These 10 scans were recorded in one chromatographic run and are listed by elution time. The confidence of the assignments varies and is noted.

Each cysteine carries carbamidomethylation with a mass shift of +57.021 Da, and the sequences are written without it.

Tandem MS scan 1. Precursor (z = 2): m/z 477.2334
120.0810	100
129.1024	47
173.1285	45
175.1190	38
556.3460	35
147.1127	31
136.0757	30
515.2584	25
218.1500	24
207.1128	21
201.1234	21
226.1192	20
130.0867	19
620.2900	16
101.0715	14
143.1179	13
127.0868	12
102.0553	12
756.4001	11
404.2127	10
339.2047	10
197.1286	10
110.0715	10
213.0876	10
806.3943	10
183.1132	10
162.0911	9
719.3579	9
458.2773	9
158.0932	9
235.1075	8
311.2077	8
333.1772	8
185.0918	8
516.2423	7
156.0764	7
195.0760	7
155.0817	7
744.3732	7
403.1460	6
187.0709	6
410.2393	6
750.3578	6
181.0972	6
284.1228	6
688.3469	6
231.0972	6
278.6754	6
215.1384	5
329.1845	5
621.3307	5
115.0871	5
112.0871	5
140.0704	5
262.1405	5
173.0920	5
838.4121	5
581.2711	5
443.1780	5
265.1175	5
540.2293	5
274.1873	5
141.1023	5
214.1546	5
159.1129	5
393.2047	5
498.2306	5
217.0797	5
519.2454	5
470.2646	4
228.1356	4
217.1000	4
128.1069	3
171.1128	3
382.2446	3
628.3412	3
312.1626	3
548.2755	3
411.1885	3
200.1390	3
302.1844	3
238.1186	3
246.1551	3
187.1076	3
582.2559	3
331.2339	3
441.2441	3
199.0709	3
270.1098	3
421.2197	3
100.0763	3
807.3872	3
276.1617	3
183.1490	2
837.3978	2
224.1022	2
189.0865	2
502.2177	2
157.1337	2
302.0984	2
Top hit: FSVTDADAK
ID confidence: 99%
Not ruled out: none found
PTMs: none; Mass error: +2.2 ppm; Share of listed intensity explained: 36%; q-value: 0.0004; Taxon: Phaeodactylum tricornutum; Stretches of unproven order: none
Ions assigned: 120.0810 immonium F; 129.1024 y1-H2O; 130.0867 y1-NH3; 147.1127 y1; 200.1390 y2-H2O; 201.1234 y2-NH3; 207.1128 a2; 217.1000 b2-H2O; 218.1500 y2; 235.1075 b2; 302.0984 int DAD; 333.1772 y3; 403.1460 int TDAD; 404.2127 y4; 502.2177 y5-NH3; 519.2454 y5; 620.2900 y6; 719.3579 y7; 806.3943 y8

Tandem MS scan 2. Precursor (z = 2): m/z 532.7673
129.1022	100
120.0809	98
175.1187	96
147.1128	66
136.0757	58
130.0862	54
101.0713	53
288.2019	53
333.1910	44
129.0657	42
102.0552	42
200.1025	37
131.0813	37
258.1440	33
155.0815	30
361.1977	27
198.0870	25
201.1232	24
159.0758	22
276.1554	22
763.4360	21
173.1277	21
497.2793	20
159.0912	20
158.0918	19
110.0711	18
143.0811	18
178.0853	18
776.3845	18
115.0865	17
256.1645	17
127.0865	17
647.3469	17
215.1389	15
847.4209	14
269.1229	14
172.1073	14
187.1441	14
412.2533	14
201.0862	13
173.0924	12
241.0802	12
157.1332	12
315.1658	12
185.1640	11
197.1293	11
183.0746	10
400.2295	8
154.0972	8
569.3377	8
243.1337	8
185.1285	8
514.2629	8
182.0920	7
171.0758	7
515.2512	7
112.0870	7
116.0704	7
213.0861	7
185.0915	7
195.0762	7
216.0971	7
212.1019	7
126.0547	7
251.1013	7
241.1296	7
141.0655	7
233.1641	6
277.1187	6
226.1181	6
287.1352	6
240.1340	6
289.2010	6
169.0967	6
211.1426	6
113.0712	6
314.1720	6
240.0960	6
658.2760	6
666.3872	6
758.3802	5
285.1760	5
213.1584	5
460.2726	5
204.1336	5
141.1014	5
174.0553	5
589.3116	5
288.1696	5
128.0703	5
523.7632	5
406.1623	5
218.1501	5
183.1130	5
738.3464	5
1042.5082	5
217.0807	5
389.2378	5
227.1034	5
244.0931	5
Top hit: QAFEEAIEK
ID confidence: 99%
Not ruled out: none found
PTMs: none; Mass error: +1.4 ppm; Share of listed intensity explained: 35%; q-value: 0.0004; Taxon: Phaeodactylum tricornutum; Stretches of unproven order: Q1-A2, F3-E4
Ions assigned: 101.0713 a1; 102.0552 immonium E; 120.0809 immonium F; 129.1022 y1-H2O; 130.0862 y1-NH3; 147.1128 y1; 172.1073 a2; 182.0920 b2-H2O; 183.0746 b2-NH3; 200.1025 b2; 258.1440 y2-H2O; 276.1554 y2; 314.1720 int EAI; 389.2378 y3; 406.1623 int FEE; 460.2726 y4; 523.7632 prec-H2O(2+); 589.3116 y5; 658.2760 b6-H2O; 847.4209 y7-H2O

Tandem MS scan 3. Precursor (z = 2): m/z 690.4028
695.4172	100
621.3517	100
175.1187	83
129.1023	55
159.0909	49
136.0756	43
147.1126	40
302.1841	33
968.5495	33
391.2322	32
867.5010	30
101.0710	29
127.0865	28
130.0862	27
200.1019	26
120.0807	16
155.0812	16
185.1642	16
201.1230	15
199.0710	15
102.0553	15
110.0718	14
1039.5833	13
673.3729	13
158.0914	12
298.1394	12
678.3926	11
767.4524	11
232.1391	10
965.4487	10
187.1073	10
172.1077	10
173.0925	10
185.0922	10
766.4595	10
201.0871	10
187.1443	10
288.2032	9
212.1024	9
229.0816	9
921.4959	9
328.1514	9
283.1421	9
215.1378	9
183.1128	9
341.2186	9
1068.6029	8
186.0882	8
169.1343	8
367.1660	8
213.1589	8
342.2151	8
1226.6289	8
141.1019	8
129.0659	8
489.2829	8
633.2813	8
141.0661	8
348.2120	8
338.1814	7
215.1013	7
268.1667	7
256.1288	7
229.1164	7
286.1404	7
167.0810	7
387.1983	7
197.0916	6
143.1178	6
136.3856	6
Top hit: LVQATTAPPIVNR
ID confidence: 99%
Not ruled out: none found
PTMs: none; Mass error: -1.6 ppm; Share of listed intensity explained: 29%; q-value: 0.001; Taxon: Phaeodactylum tricornutum; Stretches of unproven order: L1-V2, P8-N12
Ions assigned: 101.0710 immonium Q; 158.0914 y1-NH3; 175.1187 y1; 185.1642 a2; 213.1589 b2; 341.2186 b3; 348.2120 y6(2+); 678.3926 y6-NH3; 695.4172 y6; 766.4595 y7; 867.5010 y8; 968.5495 y9; 1039.5833 y10

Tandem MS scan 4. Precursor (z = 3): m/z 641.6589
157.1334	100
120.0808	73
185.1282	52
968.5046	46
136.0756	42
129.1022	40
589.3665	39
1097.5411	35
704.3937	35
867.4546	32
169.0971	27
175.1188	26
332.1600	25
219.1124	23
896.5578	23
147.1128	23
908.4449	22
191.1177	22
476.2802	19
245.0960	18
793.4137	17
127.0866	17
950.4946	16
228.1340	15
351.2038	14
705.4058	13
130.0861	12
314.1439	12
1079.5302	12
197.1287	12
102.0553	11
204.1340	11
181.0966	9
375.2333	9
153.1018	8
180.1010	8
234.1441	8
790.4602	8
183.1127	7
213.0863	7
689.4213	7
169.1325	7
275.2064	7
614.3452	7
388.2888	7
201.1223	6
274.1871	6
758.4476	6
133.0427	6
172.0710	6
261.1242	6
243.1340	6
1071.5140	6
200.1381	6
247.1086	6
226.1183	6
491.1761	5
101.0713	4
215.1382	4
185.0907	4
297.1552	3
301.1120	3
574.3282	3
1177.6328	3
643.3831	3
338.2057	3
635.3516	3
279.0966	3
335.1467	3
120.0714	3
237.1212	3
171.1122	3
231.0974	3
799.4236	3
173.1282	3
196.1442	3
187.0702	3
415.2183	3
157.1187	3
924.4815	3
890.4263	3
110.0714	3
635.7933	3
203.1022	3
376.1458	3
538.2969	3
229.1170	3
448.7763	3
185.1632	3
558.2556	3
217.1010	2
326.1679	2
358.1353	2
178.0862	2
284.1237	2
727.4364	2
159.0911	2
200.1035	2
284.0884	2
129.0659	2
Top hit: FAINGENGGICTVSDLKK
ID confidence: 90%
Not ruled out: none found
PTMs: only the fixed ones; Mass error: -1.0 ppm; Share of listed intensity explained: 22%; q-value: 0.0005; Taxon: Phaeodactylum tricornutum; Stretches of unproven order: F1-A2, I3-N7, G8-I10, V13-D15
Ions assigned: 102.0553 immonium E; 120.0808 immonium F; 129.1022 y1-H2O; 130.0861 y1-NH3; 133.0427 immonium C(cam); 147.1128 y1; 191.1177 a2; 219.1124 b2; 275.2064 y2; 388.2888 y3; 689.4213 y6; 790.4602 y7; 950.4946 y8; 1177.6328 y11

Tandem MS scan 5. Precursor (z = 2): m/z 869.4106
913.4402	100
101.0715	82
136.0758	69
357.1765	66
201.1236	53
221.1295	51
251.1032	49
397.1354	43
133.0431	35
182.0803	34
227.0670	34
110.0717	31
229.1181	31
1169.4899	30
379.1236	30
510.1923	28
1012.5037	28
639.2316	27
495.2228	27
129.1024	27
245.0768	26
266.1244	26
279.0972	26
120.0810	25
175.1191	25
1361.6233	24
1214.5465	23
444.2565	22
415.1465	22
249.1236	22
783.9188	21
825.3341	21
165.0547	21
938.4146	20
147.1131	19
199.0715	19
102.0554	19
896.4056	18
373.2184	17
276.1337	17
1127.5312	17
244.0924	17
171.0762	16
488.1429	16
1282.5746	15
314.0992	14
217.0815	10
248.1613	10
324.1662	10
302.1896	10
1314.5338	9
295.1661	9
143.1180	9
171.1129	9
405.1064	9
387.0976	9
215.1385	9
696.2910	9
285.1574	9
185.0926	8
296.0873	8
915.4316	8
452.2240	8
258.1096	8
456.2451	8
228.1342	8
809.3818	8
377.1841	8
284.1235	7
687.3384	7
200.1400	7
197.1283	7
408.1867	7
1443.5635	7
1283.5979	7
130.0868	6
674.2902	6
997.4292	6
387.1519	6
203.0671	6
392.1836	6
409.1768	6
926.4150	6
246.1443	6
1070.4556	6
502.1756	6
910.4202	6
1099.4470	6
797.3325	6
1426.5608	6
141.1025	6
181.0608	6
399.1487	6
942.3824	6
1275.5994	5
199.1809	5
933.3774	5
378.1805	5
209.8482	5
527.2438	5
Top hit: DLQVLGDTCQISCTK
ID confidence: 99%
Not ruled out: none found
PTMs: only the fixed ones; Mass error: -0.4 ppm; Share of listed intensity explained: 23%; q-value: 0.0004; Taxon: Phaeodactylum tricornutum; Stretches of unproven order: D1-L2, G6-I11
Ions assigned: 101.0715 immonium Q; 129.1024 y1-H2O; 130.0868 y1-NH3; 133.0431 immonium C(cam); 147.1131 y1; 201.1236 a2; 229.1181 b2; 248.1613 y2; 357.1765 b3; 408.1867 y3; 456.2451 b4; 495.2228 y4; 1169.4899 y10; 1282.5746 y11

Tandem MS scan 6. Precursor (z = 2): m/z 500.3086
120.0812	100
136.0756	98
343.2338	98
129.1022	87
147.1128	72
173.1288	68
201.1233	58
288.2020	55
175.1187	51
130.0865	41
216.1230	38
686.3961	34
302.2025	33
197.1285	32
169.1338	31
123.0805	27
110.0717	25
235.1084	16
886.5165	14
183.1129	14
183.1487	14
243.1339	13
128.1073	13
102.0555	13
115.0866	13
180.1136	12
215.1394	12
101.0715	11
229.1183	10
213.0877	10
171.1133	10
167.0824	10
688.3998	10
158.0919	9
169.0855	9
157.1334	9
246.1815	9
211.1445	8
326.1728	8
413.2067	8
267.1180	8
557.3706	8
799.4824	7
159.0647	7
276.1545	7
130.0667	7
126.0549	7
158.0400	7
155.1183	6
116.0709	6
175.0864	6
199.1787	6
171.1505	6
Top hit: ISIETLPVK
ID confidence: 99%
Not ruled out: none found
PTMs: none; Mass error: +1.4 ppm; Share of listed intensity explained: 40%; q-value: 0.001; Taxon: Phaeodactylum tricornutum; Stretches of unproven order: T5-L6
Ions assigned: 102.0555 immonium E; 129.1022 y1-H2O; 130.0865 y1-NH3; 147.1128 y1; 173.1288 a2; 183.1129 b2-H2O; 201.1233 b2; 246.1815 y2; 343.2338 y3; 557.3706 y5; 686.3961 y6; 799.4824 y7; 886.5165 y8

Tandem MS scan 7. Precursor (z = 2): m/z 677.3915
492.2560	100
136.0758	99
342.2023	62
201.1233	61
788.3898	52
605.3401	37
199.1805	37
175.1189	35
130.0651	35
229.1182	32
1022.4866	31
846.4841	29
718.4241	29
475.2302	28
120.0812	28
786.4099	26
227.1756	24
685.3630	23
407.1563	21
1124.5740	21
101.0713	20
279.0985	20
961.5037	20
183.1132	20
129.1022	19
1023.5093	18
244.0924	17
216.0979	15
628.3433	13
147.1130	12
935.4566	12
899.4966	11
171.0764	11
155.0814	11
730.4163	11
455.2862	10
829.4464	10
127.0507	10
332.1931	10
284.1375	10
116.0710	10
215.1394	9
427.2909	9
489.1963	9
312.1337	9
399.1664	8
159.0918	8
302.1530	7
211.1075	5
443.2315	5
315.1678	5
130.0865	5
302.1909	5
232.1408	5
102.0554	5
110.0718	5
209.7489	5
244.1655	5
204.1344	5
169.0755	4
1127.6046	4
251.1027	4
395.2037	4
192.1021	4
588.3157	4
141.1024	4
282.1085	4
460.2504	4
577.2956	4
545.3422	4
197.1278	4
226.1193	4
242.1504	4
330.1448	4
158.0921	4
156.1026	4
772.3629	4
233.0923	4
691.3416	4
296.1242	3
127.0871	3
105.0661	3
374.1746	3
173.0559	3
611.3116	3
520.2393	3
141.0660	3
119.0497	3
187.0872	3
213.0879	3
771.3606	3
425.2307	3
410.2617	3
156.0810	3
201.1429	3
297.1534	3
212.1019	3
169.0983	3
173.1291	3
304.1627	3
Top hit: ILDLLTGPAQQGK
ID confidence: 99%
Not ruled out: none found
PTMs: none; Mass error: +1.5 ppm; Share of listed intensity explained: 22%; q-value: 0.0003; Taxon: Phaeodactylum tricornutum; Stretches of unproven order: P8-A9
Ions assigned: 101.0713 immonium Q; 129.1022 y1-H2O; 130.0865 y1-NH3; 147.1130 y1; 199.1805 a2; 204.1344 y2; 227.1756 b2; 315.1678 y3-NH3; 332.1931 y3; 342.2023 b3; 427.2909 a4; 455.2862 b4; 460.2504 y4; 611.3116 y6-NH3; 628.3433 y6; 685.3630 y7; 786.4099 y8; 899.4966 y9; 1127.6046 y11

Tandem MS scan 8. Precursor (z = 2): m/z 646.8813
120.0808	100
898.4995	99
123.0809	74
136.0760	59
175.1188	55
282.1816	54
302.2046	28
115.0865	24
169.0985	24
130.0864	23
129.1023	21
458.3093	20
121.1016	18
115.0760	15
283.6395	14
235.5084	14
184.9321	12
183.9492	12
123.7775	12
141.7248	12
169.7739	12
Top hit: LPALPDLDAVIR
ID confidence: 90%
Not ruled out: none found
PTMs: none; Mass error: -1.5 ppm; Share of listed intensity explained: 33%; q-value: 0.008; Taxon: Phaeodactylum tricornutum; Stretches of unproven order: L1-A3, P5-D8, A9-I11
Ions assigned: 175.1188 y1; 282.1816 b3; 458.3093 y4; 898.4995 y8

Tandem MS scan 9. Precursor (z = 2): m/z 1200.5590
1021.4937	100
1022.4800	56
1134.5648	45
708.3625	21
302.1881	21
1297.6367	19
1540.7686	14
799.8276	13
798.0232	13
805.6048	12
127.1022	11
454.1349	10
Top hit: M[Oxidation]VQGDQWELYIPSELAYGER
ID confidence: 60%
Not ruled out: none found
Ions assigned: 708.3625 y6; 1021.4937 y9; 1134.5648 y10; 1297.6367 y11

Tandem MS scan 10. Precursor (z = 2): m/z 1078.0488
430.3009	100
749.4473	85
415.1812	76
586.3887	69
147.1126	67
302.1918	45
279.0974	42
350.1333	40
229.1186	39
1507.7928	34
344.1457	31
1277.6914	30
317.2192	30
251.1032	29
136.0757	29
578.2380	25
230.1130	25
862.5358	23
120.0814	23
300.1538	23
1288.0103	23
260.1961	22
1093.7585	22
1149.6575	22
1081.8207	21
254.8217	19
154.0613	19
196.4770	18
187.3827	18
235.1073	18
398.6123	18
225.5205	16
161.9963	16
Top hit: ADIDYATQEANTIYGVLGIK
ID confidence: 99%
Not ruled out: none found
PTMs: none; Mass error: -0.7 ppm; Share of listed intensity explained: 72%; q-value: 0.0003; Taxon: Phaeodactylum tricornutum; Stretches of unproven order: A1-I3, A6-Q8, E9-T12, G15-V16
Ions assigned: 136.0757 immonium Y; 147.1126 y1; 229.1186 int DI; 230.1130 int TQ; 235.1073 int YA; 251.1032 int DY-CO; 260.1961 y2; 279.0974 int DY; 300.1538 b3; 317.2192 y3; 344.1457 int DID; 350.1333 int DYA; 415.1812 b4; 430.3009 y4; 578.2380 b5; 586.3887 y6; 749.4473 y7; 862.5358 y8; 1277.6914 y12

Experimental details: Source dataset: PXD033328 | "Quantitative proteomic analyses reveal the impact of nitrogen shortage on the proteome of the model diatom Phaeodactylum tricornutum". The specimen is from Phaeodactylum tricornutum. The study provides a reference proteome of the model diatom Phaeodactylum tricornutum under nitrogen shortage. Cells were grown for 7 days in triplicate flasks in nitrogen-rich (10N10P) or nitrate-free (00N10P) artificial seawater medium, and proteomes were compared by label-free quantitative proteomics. Experimental condition: strain: Pt1 CCMP2561; material: cells; time: 7 days. The digesting enzyme was trypsin. Acquisition: HCD on Q Exactive HF.